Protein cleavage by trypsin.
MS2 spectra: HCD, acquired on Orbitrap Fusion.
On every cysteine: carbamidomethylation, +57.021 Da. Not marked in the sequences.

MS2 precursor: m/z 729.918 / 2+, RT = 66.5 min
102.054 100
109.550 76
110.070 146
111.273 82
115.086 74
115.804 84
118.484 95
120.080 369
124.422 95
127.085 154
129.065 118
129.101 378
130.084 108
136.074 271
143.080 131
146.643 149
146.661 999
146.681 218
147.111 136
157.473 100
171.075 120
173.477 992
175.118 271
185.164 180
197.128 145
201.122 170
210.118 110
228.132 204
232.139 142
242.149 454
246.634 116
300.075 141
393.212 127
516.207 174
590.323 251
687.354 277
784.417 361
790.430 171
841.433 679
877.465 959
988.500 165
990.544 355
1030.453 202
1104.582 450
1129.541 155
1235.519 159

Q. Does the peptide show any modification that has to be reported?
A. No.

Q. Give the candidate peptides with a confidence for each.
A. AAVINISTVGGSITR 99%

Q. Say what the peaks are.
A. 115.086 is a(2), 143.080 is b(2), 175.118 is y(1), 242.149 is b(3), 590.323 is y(6), 790.430 is y(8), 877.465 is y(9), 990.544 is y(10), 1104.582 is y(11)